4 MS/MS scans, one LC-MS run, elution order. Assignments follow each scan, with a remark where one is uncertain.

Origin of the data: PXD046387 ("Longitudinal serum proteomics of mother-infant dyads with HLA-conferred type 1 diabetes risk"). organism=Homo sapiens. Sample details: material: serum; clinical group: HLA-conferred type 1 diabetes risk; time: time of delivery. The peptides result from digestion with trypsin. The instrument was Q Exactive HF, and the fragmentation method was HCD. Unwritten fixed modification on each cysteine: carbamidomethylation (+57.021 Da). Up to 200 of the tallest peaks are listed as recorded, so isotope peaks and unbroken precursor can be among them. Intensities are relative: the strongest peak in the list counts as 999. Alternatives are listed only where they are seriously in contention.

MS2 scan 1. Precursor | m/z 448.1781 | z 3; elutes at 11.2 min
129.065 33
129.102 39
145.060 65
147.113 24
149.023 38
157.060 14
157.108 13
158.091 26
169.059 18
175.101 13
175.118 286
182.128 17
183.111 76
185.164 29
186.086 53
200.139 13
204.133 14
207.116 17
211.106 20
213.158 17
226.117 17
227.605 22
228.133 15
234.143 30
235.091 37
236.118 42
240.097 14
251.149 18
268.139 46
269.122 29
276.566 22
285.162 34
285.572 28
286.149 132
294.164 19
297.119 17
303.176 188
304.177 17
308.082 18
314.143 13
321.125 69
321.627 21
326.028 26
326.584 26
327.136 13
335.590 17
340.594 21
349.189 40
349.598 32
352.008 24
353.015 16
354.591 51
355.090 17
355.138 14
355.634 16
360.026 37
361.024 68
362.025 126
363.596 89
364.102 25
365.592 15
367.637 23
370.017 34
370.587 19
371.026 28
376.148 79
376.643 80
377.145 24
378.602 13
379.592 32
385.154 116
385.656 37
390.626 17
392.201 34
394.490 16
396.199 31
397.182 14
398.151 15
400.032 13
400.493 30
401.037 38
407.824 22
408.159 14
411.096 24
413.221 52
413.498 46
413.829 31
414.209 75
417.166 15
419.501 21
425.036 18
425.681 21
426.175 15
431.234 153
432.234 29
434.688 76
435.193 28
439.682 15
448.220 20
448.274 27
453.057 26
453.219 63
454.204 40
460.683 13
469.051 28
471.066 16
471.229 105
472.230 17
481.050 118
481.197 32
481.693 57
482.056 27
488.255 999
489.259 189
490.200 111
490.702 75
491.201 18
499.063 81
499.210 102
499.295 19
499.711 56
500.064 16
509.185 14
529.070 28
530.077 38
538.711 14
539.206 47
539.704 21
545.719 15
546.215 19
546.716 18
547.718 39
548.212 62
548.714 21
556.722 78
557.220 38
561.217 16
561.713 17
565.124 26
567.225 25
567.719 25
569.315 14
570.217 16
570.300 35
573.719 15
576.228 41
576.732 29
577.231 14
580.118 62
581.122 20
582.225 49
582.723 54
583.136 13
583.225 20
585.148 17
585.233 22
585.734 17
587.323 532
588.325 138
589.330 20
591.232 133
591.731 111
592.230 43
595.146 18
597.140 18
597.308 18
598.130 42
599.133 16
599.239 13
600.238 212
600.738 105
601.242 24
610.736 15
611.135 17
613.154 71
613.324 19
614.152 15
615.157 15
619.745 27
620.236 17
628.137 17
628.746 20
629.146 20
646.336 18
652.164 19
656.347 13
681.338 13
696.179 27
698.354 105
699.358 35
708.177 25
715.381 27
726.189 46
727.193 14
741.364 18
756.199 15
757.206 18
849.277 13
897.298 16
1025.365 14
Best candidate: SGSDEVQVGQQR with an iron(III) ion in place of three protons (+52.911 Da) (unlocalised), strong, 90%
Protein: Complement C3 (C3, P01024); Protein's organism: Homo sapiens
Peaks accounted for:
* 175.118 = y1
* 303.176 = y2
* 431.234 = y3
* 488.255 = y4
* 587.323 = y5
* 294.164 = y5^2
* 715.381 = y6
* 145.060 = b2
* 400.032 = b4
* 529.070 = b5
* 628.137 = b6
* 756.199 = b7
* 157.108 = y1-H2O
* 158.091 = y1-NH3
* 286.149 = y2-NH3
* 413.221 = y3-H2O
* 414.209 = y3-NH3
* 471.229 = y4-NH3
* 236.118 = y4-NH3^2
* 570.300 = y5-NH3
* 698.354 = y6-NH3
* 186.086 = int(GQ)
* 200.139 = int(VQ-CO)
* 228.133 = int(VQ)
* 314.143 = int(GQQ)
* 304.177 = y2 isotope
* 432.234 = y3 isotope
* 472.230 = y4-NH3 isotope
* 489.259 = y4 isotope
* 588.325 = y5 isotope
* 589.330 = y5 2nd isotope
* 699.358 = y6-NH3 isotope

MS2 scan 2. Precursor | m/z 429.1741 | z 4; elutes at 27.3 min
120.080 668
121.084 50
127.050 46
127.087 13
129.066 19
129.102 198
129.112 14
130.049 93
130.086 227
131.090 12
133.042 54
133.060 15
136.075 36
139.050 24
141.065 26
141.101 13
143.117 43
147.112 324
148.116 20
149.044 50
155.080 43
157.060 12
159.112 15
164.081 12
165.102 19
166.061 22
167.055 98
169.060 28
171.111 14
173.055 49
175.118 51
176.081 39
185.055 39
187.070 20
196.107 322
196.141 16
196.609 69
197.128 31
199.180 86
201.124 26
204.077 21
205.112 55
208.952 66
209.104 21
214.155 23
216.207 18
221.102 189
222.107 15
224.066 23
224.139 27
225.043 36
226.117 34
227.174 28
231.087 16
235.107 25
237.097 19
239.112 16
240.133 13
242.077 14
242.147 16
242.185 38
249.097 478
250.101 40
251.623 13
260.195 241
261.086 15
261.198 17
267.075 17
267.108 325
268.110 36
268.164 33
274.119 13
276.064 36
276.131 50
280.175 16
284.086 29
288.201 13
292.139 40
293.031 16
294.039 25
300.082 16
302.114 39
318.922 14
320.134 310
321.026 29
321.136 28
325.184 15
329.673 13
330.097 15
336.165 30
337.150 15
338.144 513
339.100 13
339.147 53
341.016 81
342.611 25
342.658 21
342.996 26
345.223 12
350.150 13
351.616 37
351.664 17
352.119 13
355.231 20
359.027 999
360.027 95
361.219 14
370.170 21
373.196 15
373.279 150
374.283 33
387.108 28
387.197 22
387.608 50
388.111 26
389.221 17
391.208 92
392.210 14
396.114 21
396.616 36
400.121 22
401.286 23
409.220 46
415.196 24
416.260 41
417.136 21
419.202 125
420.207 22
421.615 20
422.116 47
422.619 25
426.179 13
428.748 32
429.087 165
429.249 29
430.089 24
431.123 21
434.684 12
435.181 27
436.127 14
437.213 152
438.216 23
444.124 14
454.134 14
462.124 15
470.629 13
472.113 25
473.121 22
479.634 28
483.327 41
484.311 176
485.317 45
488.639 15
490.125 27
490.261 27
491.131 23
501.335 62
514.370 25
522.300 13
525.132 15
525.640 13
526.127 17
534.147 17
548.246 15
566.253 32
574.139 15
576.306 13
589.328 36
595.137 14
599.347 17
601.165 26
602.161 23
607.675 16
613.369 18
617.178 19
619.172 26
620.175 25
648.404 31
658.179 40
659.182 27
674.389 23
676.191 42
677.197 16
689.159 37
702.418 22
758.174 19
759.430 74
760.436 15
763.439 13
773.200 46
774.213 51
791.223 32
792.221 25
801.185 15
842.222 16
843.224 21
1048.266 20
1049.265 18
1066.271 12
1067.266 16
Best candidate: EHAVEGDCDFQLLK, carrying an iron(III) ion in place of three protons (+52.911 Da) at an undetermined site, strong, 90%
Protein: Alpha-2-HS-glycoprotein (AHSG, P02765); Protein's organism: Homo sapiens
Peaks accounted for:
* 147.112 = y1
* 260.195 = y2
* 373.279 = y3
* 501.335 = y4
* 648.404 = y5
* 763.439 = y6
* 267.108 = b2
* 338.144 = b3
* 437.213 = b4
* 619.172 = b5
* 676.191 = b6
* 791.223 = b7
* 396.114 = b7^2
* 1066.271 = b9
* 129.102 = y1-H2O
* 130.086 = y1-NH3
* 242.185 = y2-H2O
* 483.327 = y4-H2O
* 484.311 = y4-NH3
* 249.097 = b2-H2O
* 320.134 = b3-H2O
* 419.202 = b4-H2O
* 658.179 = b6-H2O
* 773.200 = b7-H2O
* 387.108 = b7-H2O^2
* 1048.266 = b9-H2O
* 239.112 = a2
* 409.220 = a4
* 143.117 = int(AV-CO)
* 171.111 = int(AV)
* 173.055 = int(GD)
* 199.180 = int(LL-CO)
* 209.104 = int(HA)
* 214.155 = int(QL-CO)
* 227.174 = int(LL)
* 242.147 = int(QL)
* 276.064 = int(DC)
* 276.131 = int(FQ)
* 355.231 = int(QLL)
* 490.125 = int(HAVE(+52.91))
* 120.080 = immonium F
* 133.042 = immonium C(cam)
* 121.084 = immonium F isotope
* 131.090 = y1-NH3 isotope
* 148.116 = y1 isotope
* 250.101 = b2-H2O isotope
* 261.198 = y2 isotope
* 268.110 = b2 isotope
* 321.136 = b3-H2O isotope
* 339.147 = b3 isotope
* 374.283 = y3 isotope
* 420.207 = b4-H2O isotope
* 438.216 = b4 isotope
* 485.317 = y4-NH3 isotope
* 659.182 = b6-H2O isotope
* 677.197 = b6 isotope
* 792.221 = b7 isotope
* 1049.265 = b9-H2O isotope
* 1067.266 = b9 isotope

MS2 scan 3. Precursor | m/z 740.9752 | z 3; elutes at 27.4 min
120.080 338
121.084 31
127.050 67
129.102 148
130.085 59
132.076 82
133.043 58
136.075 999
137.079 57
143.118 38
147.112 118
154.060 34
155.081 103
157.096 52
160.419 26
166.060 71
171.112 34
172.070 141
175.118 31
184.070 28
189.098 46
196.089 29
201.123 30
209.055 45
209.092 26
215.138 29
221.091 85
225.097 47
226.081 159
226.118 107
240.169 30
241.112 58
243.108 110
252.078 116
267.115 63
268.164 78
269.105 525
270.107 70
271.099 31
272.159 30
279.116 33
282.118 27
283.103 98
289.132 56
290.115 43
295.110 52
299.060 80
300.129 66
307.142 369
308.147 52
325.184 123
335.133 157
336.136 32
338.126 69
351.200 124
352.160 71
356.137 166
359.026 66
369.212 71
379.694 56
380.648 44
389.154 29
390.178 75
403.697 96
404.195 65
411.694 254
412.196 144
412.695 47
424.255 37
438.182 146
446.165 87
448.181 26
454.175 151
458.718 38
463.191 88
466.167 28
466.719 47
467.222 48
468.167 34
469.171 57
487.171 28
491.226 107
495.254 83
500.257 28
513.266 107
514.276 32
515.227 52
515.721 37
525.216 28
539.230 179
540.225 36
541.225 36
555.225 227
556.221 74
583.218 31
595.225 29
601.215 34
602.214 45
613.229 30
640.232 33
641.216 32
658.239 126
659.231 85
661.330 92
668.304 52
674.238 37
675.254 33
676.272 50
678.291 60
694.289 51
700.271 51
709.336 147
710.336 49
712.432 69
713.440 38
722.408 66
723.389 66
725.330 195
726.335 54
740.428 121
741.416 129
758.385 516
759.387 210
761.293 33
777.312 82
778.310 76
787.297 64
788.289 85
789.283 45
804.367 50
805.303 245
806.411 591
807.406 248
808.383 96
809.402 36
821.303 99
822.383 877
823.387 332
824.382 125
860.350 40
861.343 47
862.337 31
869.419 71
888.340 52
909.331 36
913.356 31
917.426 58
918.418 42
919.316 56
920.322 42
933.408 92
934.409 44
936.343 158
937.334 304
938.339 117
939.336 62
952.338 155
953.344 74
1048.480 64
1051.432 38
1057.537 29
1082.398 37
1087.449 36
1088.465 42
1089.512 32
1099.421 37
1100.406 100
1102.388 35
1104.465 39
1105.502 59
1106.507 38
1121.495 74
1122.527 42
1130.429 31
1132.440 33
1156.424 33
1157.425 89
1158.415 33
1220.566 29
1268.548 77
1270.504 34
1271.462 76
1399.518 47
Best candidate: MHSMN(+0.98)GFMYGNQP(+15.99)GLTMCK, very weak, 20%; else MHSMN(+0.98)GFMYGNQPGLTM(+15.99)CK, very weak, 15%; else something else, moderate, 65%
Peaks accounted for for the leading candidate:
* 147.112 = y1
* 307.142 = y2
* 438.182 = y3
* 539.230 = y4
* 709.336 = y6
* 822.383 = y7
* 411.694 = y7^2
* 1121.495 = y10
* 269.105 = b2
* 356.137 = b3
* 487.171 = b4
* 659.231 = b6
* 937.334 = b8
* 469.171 = b8^2
* 1100.406 = b9
* 1157.425 = b10
* 1271.462 = b11
* 1399.518 = b12
* 700.271 = b12^2
* 129.102 = y1-H2O
* 130.085 = y1-NH3
* 289.132 = y2-H2O
* 290.115 = y2-NH3
* 804.367 = y7-H2O
* 933.408 = y8-NH3
* 466.719 = y8-H2O^2
* 1104.465 = y10-NH3
* 338.126 = b3-H2O
* 641.216 = b6-H2O
* 788.289 = b7-H2O
* 919.316 = b8-H2O
* 1082.398 = b9-H2O
* 241.112 = a2
* 143.118 = int(GL-CO)
* 171.112 = int(GL)
* 172.070 = int(GN)
* 215.138 = int(LT)
* 221.091 = int(YG)
* 225.097 = int(HS)
* 243.108 = int(NQ)
* 267.115 = int(MY-CO)
* 272.159 = int(GLT)
* 279.116 = int(FM)
* 295.110 = int(MY)
* 300.129 = int(GNQ)
* 335.133 = int(YGN)
* 336.136 = int(GFM)
* 463.191 = int(YGNQ)
* 120.080 = immonium F
* 133.043 = immonium C(cam)
* 136.075 = immonium Y
* 121.084 = immonium F isotope
* 137.079 = immonium Y isotope
* 270.107 = b2 isotope
* 308.147 = y2 isotope
* 412.196 = y7^2 isotope
* 412.695 = y7^2 2nd isotope
* 467.222 = y8-H2O^2 isotope
* 710.336 = y6 isotope
* 823.387 = y7 isotope
* 920.322 = b8-H2O isotope
* 934.409 = y8-NH3 isotope
* 938.339 = b8 isotope
* 939.336 = b8 2nd isotope

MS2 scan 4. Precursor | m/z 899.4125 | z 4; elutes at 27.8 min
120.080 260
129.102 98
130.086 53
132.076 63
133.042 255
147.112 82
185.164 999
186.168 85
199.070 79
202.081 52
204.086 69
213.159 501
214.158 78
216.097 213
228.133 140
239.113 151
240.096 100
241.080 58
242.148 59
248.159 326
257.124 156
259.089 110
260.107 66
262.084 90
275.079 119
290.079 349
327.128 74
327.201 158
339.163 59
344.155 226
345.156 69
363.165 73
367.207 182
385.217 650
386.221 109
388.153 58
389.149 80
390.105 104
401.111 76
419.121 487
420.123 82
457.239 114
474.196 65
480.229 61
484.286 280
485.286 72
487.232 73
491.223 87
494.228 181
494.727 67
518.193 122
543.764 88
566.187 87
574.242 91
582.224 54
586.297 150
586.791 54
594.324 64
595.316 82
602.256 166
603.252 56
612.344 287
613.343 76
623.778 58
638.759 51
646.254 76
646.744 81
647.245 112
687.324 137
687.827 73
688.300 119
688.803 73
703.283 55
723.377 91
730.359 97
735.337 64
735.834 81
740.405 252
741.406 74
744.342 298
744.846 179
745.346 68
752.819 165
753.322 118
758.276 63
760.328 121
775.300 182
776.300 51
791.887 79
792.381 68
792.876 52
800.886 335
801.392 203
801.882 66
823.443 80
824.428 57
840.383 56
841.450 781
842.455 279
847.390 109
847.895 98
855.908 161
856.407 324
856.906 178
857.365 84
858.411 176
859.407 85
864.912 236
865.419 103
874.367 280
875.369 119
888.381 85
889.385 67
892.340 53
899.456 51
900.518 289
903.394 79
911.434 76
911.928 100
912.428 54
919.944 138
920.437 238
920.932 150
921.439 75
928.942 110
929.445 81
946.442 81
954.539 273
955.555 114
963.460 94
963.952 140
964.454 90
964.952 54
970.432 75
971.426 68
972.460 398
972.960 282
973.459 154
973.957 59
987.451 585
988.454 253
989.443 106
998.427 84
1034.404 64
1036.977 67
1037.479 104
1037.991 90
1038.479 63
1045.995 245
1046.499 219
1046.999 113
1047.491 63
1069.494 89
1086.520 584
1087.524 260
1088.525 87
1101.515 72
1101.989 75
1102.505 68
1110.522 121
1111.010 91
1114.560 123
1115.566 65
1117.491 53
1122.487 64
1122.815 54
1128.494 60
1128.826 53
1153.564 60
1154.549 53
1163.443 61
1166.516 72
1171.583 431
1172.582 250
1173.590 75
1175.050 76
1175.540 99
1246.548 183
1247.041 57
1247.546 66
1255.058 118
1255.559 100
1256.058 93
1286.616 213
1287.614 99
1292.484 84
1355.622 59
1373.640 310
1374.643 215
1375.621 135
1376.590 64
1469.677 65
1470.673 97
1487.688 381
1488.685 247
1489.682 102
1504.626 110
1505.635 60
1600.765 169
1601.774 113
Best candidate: VLNCDKQEVCEEFSQQLNSN(+0.98)GCITQQVHTK, very strong, 99%
PTMs: deamidation on N20; Error: +0.7 ppm; Intensity explained: 81%; Protein: Pregnancy zone protein (PZP, P20742); Protein's organism: Homo sapiens; Residues the ladder does not order: V1-L2
Peaks accounted for:
* 147.112 = y1
* 248.159 = y2
* 385.217 = y3
* 484.286 = y4
* 612.344 = y5
* 740.405 = y6
* 841.450 = y7
* 954.539 = y8
* 1114.560 = y9
* 1171.583 = y10
* 586.297 = y10^2
* 1286.616 = y11
* 1373.640 = y12
* 687.324 = y12^2
* 1487.688 = y13
* 744.342 = y13^2
* 1600.765 = y14
* 800.886 = y14^2
* 864.912 = y15^2
* 928.942 = y16^2
* 972.460 = y17^2
* 1045.995 = y18^2
* 1110.522 = y19^2
* 1255.058 = y21^2
* 213.159 = b2
* 327.201 = b3
* 487.232 = b4
* 602.256 = b5
* 730.359 = b6
* 858.411 = b7
* 987.451 = b8
* 494.228 = b8^2
* 1086.520 = b9
* 543.764 = b9^2
* 1246.548 = b10
* 623.778 = b10^2
* 688.300 = b11^2
* 1504.626 = b12
* 752.819 = b12^2
* 129.102 = y1-H2O
* 130.086 = y1-NH3
* 367.207 = y3-H2O
* 595.316 = y5-NH3
* 723.377 = y6-NH3
* 823.443 = y7-H2O
* 824.428 = y7-NH3
* 1153.564 = y10-H2O
* 1154.549 = y10-NH3
* 1355.622 = y12-H2O
* 1469.677 = y13-H2O
* 735.337 = y13-H2O^2
* 735.834 = y13-NH3^2
* 791.887 = y14-H2O^2
* 855.908 = y15-H2O^2
* 856.407 = y15-NH3^2
* 919.944 = y16-H2O^2
* 920.437 = y16-NH3^2
* 963.460 = y17-H2O^2
* 963.952 = y17-NH3^2
* 1037.479 = y18-NH3^2
* 1101.515 = y19-H2O^2
* 1166.516 = y20-NH3^2
* 970.432 = b8-NH3
* 1069.494 = b9-NH3
* 185.164 = a2
* 202.081 = int(NS)
* 216.097 = int(SQ)
* 228.133 = int(LN)
* 239.113 = int(HT)
* 241.080 = int(EE-H2O)
* 242.148 = int(QL)
* 257.124 = int(QQ)
* 259.089 = int(EE)
* 260.107 = int(VC)
* 262.084 = int(CE-CO)
* 275.079 = int(NC)
* 290.079 = int(CE)
* 344.155 = int(SQQ)
* 345.156 = int(FSQ-H2O)
* 363.165 = int(FSQ)
* 389.149 = int(EVC)
* 390.105 = int(NCD)
* 401.111 = int(CEE-H2O)
* 419.121 = int(CEE)
* 457.239 = int(SQQL)
* 491.223 = int(FSQQ)
* 518.193 = int(EVCE)
* 566.187 = int(CEEF)
* 120.080 = immonium F
* 133.042 = immonium C(cam)
* 186.168 = a2 isotope
* 386.221 = y3 isotope
* 420.123 = int(CEE) isotope
* 485.286 = y4 isotope
* 494.727 = b8^2 isotope
* 613.343 = y5 isotope
* 687.827 = y12^2 isotope
* 688.803 = b11^2 isotope
* 741.406 = y6 isotope
* 744.846 = y13^2 isotope
* 745.346 = y13^2 2nd isotope
* 753.322 = b12^2 isotope
* 792.381 = y14-H2O^2 isotope
* 792.876 = y14-H2O^2 2nd isotope
* 801.392 = y14^2 isotope
* 842.455 = y7 isotope
* 856.906 = y15-NH3^2 isotope
* 859.407 = b7 isotope
* 865.419 = y15^2 isotope
* 920.932 = y16-NH3^2 isotope
* 921.439 = y16-NH3^2 2nd isotope
* 929.445 = y16^2 isotope
* 964.454 = y17-NH3^2 isotope
* 964.952 = y17-NH3^2 2nd isotope
* 972.960 = y17^2 isotope
* 973.459 = y17^2 2nd isotope
* 973.957 = y17^2 3rd isotope
* 988.454 = b8 isotope
* 1046.499 = y18^2 isotope
* 1046.999 = y18^2 2nd isotope
* 1087.524 = b9 isotope
* 1088.525 = b9 2nd isotope
* 1115.566 = y9 isotope
* 1172.582 = y10 isotope
* 1173.590 = y10 2nd isotope
* 1247.546 = b10 isotope
* 1255.559 = y21^2 isotope
* 1256.058 = y21^2 2nd isotope
* 1287.614 = y11 isotope
* 1374.643 = y12 isotope
* 1470.673 = y13-H2O isotope
* 1488.685 = y13 isotope
* 1489.682 = y13 2nd isotope
* 1505.635 = b12 isotope
* 1601.774 = y14 isotope